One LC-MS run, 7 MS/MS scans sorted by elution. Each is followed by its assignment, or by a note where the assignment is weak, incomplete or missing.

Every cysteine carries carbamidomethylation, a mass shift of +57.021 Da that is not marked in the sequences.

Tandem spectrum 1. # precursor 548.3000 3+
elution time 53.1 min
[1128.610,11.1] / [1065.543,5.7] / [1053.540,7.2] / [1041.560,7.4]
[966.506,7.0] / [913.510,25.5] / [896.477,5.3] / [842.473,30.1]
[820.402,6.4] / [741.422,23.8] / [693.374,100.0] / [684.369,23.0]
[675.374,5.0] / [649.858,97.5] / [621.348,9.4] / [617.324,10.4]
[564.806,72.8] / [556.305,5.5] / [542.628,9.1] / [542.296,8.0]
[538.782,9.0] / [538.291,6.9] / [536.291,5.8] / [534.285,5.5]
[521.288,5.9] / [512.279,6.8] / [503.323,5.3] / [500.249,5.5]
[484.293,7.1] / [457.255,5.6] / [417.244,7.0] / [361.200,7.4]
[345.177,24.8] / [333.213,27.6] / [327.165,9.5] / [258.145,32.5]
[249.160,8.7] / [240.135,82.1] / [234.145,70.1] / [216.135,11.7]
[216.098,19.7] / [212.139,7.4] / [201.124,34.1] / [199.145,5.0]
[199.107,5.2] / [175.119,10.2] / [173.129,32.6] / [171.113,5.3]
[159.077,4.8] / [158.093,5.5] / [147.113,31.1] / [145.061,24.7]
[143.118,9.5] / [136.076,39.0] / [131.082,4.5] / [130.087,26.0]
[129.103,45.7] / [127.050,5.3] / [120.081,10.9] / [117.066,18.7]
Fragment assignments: y1 = 147.113, y2 = 234.145, y3 = 333.213, y5 = 503.323, y7 = 741.422, y8 = 842.473, y9 = 913.510, y9++ = 457.255, y10 = 1041.560, y10++ = 521.288, y11 = 1128.610, y11++ = 564.806, y12++ = 621.348, y13++ = 649.858, y14++ = 693.374, b2 = 145.061, b3 = 258.145, b4 = 345.177, y1-H2O = 129.103, y1-NH3 = 130.087, y2-H2O = 216.135, y9-NH3 = 896.477, y10-H2O++ = 512.279, y14-H2O++ = 684.369, b2-H2O = 127.050, b3-H2O = 240.135, b4-H2O = 327.165, a2 = 117.066, parent-H2O+++ = 542.296, parent-NH3+++ = 542.628, internal GL-CO = 143.118, internal GL = 171.113, internal SL-CO = 173.129, internal VV = 199.145, internal SL = 201.124, internal SQ = 216.098
Peptide call: GSLSGLSQATHTAVVSK
Assignment confidence: 0.99
Cleavages seen: 13 of 16; Neutral mass: 1641.878 Da

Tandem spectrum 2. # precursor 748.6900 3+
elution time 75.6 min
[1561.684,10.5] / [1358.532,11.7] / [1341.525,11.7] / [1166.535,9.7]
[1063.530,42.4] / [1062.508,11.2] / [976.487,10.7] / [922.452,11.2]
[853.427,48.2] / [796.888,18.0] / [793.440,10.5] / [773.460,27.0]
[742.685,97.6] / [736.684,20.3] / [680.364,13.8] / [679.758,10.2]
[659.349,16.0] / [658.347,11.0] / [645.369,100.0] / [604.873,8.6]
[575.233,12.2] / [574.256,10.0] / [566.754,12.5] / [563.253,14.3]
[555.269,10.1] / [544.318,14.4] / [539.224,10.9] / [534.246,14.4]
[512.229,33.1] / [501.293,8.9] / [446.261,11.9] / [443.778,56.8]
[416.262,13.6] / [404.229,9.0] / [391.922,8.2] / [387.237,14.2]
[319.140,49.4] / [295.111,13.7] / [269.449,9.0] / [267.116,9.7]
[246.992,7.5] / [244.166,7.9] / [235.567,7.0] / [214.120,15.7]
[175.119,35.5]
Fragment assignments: y1 = 175.119, y3 = 416.262, y4 = 544.318, y5 = 645.369, y6 = 773.460, y6++ = 387.237, y7++ = 443.778, y8++ = 501.293, y13++ = 796.888, y14++ = 853.427, b5 = 539.224, b12 = 1358.532, b12++ = 679.758, parent-H2O+++ = 742.685
Peptide call: EGQSHLEDSMEDLKTQLQR
Assignment confidence: 0.99
Cleavages seen: 9 of 18; Neutral mass: 2243.048 Da

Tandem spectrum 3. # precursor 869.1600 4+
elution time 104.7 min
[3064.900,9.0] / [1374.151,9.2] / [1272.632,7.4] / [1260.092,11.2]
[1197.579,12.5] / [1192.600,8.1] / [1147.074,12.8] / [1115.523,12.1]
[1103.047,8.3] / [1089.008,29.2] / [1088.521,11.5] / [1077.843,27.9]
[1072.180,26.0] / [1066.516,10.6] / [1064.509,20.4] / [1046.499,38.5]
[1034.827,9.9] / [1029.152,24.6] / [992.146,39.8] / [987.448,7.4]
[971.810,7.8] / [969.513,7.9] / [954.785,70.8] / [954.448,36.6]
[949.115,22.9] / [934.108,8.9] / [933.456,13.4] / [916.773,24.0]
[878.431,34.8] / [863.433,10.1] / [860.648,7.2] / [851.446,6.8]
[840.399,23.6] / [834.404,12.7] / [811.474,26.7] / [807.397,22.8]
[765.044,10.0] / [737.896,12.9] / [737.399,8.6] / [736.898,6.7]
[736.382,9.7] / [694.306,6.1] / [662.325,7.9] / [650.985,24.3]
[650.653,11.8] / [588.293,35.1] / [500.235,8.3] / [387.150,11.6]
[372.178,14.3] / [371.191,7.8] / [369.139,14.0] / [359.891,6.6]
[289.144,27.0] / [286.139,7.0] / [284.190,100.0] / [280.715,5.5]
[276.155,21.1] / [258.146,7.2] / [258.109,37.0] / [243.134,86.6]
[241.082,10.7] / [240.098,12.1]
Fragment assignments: y2 = 276.155, y6 = 694.306, y7 = 807.397, y10 = 1192.600, y14++ = 834.404, y21++ = 1260.092, y21+++ = 840.399, y23++ = 1374.151, y24+++ = 954.448, y25+++ = 992.146, y26+++ = 1034.827, y27+++ = 1077.843, b2 = 243.134, b3 = 372.178, b4 = 500.235, y2-H2O = 258.146, y10-NH3++ = 588.293, internal EEQ-H2O = 369.139, internal EQL = 371.191, internal EEQ = 387.150, y24+++ 13C = 954.785
Peptide call: LEEQLNDLTELHQNEM(ox)TNLKQELASMEEK
Assignment confidence: 0.90
Cleavages seen: 11 of 28; Neutral mass: 3472.611 Da

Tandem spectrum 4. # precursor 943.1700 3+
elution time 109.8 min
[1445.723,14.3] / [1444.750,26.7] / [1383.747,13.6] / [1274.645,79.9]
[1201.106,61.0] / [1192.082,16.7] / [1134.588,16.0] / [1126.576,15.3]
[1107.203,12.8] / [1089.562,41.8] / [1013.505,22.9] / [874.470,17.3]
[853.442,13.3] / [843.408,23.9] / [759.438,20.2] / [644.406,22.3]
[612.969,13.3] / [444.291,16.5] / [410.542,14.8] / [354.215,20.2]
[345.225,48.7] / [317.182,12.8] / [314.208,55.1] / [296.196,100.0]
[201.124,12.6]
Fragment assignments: y3 = 345.225, y4 = 444.291, y6 = 644.406, y7 = 759.438, y8 = 874.470, y10 = 1089.562, y12 = 1274.645, y14 = 1444.750, y22++ = 1201.106, b2 = 201.124, b3 = 314.208, b12 = 1383.747, y22-H2O++ = 1192.082, b3-H2O = 296.196, internal PQK = 354.215
Peptide call: ISILPQKPYN(deam)DIGIGQSQDDSIVGLR
Assignment confidence: 0.50
Runners-up: ISILPQ(deam)KPYNDIGIGQSQDDSIVGLR (confidence 0.40)
The doubt is over which residue is modified.
Neutral mass: 2826.488 Da

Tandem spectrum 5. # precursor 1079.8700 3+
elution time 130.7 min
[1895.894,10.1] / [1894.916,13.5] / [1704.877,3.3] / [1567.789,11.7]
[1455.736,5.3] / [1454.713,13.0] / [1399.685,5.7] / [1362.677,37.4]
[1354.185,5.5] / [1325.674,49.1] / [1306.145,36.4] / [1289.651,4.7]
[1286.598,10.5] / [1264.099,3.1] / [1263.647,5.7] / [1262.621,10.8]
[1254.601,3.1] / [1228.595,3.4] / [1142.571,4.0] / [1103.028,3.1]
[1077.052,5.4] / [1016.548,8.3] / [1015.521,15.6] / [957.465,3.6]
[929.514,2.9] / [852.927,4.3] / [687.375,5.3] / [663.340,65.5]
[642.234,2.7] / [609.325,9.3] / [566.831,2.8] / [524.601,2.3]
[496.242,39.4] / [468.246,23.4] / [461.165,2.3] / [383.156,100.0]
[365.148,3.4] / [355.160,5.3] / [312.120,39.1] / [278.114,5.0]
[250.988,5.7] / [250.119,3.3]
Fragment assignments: y7 = 687.375, y9 = 929.514, y10 = 1016.548, y12 = 1228.595, y13 = 1325.674, y13++ = 663.340, y14 = 1454.713, y15 = 1567.789, y16 = 1704.877, y16++ = 852.927, y20++ = 1077.052, y23++ = 1262.621, y24++ = 1306.145, y25++ = 1362.677, y25-NH3++ = 1354.185, b3-H2O = 312.120, b4-H2O = 383.156, b5-H2O = 496.242, b6-H2O = 609.325, b17-H2O = 1894.916, b17-NH3 = 1895.894, b20-NH3++ = 1103.028
Peptide call: Q(deam)AEAILSNQEYTLAHLEPPDSLEAAEAGIR
Assignment confidence: 0.90
Cleavages seen: 12 of 29; Neutral mass: 3236.588 Da

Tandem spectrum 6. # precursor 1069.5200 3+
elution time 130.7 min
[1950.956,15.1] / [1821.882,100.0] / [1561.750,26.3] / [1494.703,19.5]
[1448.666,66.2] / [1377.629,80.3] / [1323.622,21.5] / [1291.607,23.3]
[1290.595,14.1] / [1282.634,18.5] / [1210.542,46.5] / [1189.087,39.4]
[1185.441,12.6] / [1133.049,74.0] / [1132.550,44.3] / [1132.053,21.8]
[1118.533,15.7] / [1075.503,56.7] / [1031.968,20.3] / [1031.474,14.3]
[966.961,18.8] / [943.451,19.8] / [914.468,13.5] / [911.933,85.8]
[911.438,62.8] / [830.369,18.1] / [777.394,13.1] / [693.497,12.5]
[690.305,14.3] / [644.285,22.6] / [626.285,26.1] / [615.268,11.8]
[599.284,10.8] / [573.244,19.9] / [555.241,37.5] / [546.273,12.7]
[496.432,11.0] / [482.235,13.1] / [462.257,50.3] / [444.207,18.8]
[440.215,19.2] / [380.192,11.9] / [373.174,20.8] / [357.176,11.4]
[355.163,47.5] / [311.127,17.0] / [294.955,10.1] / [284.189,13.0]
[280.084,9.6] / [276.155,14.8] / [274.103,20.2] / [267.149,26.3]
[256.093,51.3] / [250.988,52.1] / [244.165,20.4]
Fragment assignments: y2 = 276.155, y4 = 462.257, y7 = 777.394, y8 = 914.468, y10 = 1118.533, y12 = 1290.595, y13 = 1377.629, y14 = 1448.666, y15 = 1561.750, y17 = 1821.882, y17++ = 911.438, y20++ = 1075.503, y21++ = 1132.053, b3 = 274.103, b4 = 373.174, b5 = 444.207, b6 = 573.244, b7 = 644.285, b8 = 830.369, b9 = 943.451, y7-H2O++ = 380.192, y18-H2O++ = 966.961, y19-NH3++ = 1031.474, b3-H2O = 256.093, b4-H2O = 355.163, b6-H2O = 555.241, b7-H2O = 626.285, y17++ 13C = 911.933, y19-NH3++ 13C = 1031.968, y21++ 13C = 1132.550, y21++ 13C2 = 1133.049, y12 13C = 1291.607
Peptide call: DASVAEAWLIAQEPYLASGDFGHTVDSVEK as its M+1 isotope
Assignment confidence: 0.90
Cleavages seen: 18 of 29; Neutral mass: 3205.538 Da (M+1 peak)

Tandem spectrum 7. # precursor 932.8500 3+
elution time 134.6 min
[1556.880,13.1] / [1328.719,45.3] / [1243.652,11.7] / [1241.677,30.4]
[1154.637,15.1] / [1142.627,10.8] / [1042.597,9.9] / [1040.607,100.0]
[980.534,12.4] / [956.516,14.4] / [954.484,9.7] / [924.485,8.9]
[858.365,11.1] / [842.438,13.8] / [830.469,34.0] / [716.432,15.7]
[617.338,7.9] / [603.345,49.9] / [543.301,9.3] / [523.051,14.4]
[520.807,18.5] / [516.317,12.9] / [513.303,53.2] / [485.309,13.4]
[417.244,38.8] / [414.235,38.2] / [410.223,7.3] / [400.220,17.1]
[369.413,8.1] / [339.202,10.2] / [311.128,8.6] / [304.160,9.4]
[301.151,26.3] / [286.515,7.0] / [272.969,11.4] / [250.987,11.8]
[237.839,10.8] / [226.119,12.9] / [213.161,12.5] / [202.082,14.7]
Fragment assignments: y2 = 304.160, y3 = 417.244, y4 = 516.317, y5 = 603.345, y6 = 716.432, y7 = 830.469, y9 = 1040.607, y9++ = 520.807, y10 = 1154.637, y11 = 1241.677, y12 = 1328.719, b2 = 213.161, b4 = 414.235, b5 = 513.303, b9 = 980.534, y3-NH3 = 400.220, a5 = 485.309, internal SN = 202.082, internal PQ = 226.119, internal VSN = 301.151, internal PQL = 339.202
Peptide call: IVSNVPQLEFLNLSSNPLNLSVLER as its M+1 isotope
Assignment confidence: 0.90
Cleavages seen: 14 of 24; Neutral mass: 2795.528 Da (M+1 peak)

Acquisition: The sample was taken from Homo sapiens. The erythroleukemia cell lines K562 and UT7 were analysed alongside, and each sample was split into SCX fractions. The sample: material: cord blood-derived erythroid cells; fraction: SCX fraction 4; method: Q Exactive, label-free. Digestion protease: trypsin. Fragmentation method: HCD.